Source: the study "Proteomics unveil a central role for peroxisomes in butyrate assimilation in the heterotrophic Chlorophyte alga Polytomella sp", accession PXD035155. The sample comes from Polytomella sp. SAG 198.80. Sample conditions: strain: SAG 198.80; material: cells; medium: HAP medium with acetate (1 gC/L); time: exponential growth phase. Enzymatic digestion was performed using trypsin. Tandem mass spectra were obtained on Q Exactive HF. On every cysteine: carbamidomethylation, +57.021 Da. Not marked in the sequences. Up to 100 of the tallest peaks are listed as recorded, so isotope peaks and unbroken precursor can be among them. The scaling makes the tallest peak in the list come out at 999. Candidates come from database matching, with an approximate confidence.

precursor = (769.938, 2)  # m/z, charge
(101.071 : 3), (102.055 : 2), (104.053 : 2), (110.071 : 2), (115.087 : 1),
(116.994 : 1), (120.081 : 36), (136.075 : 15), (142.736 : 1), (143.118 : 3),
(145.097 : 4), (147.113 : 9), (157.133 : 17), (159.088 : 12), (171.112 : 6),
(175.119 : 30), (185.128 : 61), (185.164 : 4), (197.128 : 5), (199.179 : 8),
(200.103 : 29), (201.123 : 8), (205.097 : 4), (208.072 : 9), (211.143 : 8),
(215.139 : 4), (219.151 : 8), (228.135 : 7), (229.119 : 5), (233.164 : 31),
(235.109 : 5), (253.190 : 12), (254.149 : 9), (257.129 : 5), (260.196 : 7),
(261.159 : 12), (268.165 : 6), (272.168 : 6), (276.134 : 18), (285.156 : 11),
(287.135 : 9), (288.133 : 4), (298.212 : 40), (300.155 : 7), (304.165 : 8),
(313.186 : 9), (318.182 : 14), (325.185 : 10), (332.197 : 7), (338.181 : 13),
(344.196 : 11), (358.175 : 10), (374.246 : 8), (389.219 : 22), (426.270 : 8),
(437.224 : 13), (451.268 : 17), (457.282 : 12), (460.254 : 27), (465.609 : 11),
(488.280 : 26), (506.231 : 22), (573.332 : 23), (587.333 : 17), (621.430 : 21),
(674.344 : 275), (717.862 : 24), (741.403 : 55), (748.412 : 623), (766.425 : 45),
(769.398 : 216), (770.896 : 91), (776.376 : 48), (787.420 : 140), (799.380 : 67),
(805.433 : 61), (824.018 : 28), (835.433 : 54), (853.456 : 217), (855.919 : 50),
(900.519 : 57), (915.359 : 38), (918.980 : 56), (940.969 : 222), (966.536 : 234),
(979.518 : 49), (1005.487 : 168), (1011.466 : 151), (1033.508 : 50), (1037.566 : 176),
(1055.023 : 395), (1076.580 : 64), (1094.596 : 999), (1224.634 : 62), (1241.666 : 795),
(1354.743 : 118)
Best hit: IALFGALSW(ox)ILYR, probability 0.75
Precursor neutral mass: 1537.861 Da
Peak assignments:
m/z 120.081: imm. F
m/z 136.075: imm. Y
m/z 157.133: a2
m/z 175.119: y1
m/z 185.128: b2
m/z 201.123: LS internal
m/z 205.097: FG internal
m/z 233.164: LF-CO internal
m/z 261.159: LF internal
m/z 276.134: FGA internal
m/z 298.212: b3
m/z 318.182: LFG internal
m/z 332.197: ALF internal
m/z 338.181: y2
m/z 389.219: ALFG internal
m/z 451.268: y3
m/z 573.332: b6
m/z 766.425: y5
m/z 835.433: y6-H2O
m/z 853.456: y6
m/z 966.536: y7
m/z 1037.566: y8
m/z 1076.580: y9-H2O
m/z 1094.596: y9
m/z 1224.634: y10-NH3
m/z 1241.666: y10
m/z 1354.743: y11